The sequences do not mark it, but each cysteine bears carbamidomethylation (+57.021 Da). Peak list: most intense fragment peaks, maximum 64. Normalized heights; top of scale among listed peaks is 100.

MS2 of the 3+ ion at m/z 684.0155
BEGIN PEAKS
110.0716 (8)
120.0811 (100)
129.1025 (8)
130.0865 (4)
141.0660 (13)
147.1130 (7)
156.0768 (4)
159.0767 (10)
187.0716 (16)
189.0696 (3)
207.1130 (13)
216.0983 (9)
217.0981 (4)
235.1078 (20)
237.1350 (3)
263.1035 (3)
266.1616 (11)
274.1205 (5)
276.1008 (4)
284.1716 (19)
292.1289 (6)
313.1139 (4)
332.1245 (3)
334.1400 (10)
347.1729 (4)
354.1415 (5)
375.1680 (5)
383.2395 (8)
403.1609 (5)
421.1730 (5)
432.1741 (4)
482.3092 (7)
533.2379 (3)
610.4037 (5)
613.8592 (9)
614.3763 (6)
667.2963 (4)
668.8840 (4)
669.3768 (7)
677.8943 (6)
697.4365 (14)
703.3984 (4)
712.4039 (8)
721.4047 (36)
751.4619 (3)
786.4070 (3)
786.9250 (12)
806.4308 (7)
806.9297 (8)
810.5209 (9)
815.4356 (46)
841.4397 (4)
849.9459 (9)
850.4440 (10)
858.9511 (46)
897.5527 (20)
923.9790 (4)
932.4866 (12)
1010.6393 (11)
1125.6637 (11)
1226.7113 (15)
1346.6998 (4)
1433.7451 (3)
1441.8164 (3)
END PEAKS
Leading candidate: ADFSGMSQTDLSLSKVVHK
Probability correct: 0.99
Calculated monoisotopic mass: 2049.0201 Da | Precursor error: +2.2 ppm | Explained intensity: 89% | From protein: Serpin B6 (SERPINB6, P35237) | Residues: 300-318
Fragment annotation:
BEGIN PEAKS
110.0716 (8) [imm(H)]
120.0811 (100) [imm(F)]
129.1025 (8) [y1-H2O]
130.0865 (4) [y1-NH3]
141.0660 (13) [?]
147.1130 (7) [y1]
156.0768 (4) [?]
159.0767 (10) [a2]
187.0716 (16) [b2]
189.0696 (3) [internal-GM]
207.1130 (13) [internal-FS-CO]
216.0983 (9) [internal-SQ]
217.0981 (4) [internal-FS-H2O]
235.1078 (20) [internal-FS]
237.1350 (3) [internal-VH]
263.1035 (3) [internal-DF]
266.1616 (11) [y2-H2O]
274.1205 (5) [internal-FSG-H2O]
276.1008 (4) [internal-SGM]
284.1716 (19) [y2]
292.1289 (6) [internal-FSG]
313.1139 (4) [?]
332.1245 (3) [?]
334.1400 (10) [b3]
347.1729 (4) [?]
354.1415 (5) [?]
375.1680 (5) [?]
383.2395 (8) [y3]
403.1609 (5) [b4-H2O]
421.1730 (5) [b4]
432.1741 (4) [internal-SQTD]
482.3092 (7) [y4]
533.2379 (3) [?]
610.4037 (5) [y5]
613.8592 (9) [y11^2]
614.3763 (6) [?]
667.2963 (4) [?]
668.8840 (4) [y12-H2O^2]
669.3768 (7) [y12-NH3^2]
677.8943 (6) [y12^2]
697.4365 (14) [y6]
703.3984 (4) [?]
712.4039 (8) [y13-H2O^2]
721.4047 (36) [y13^2]
751.4619 (3) [?]
786.4070 (3) [?]
786.9250 (12) [y14^2]
806.4308 (7) [y15-H2O^2]
806.9297 (8) [y15-NH3^2]
810.5209 (9) [y7]
815.4356 (46) [y15^2]
841.4397 (4) [?]
849.9459 (9) [y16-H2O^2]
850.4440 (10) [y16-NH3^2]
858.9511 (46) [y16^2]
897.5527 (20) [y8]
923.9790 (4) [y17-NH3^2]
932.4866 (12) [y17^2]
1010.6393 (11) [y9]
1125.6637 (11) [y10]
1226.7113 (15) [y11]
1346.6998 (4) [?]
1433.7451 (3) [?]
1441.8164 (3) [?]
END PEAKS

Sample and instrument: Source organism: Homo sapiens. Proteolytic enzyme: trypsin. Fragmentation by HCD.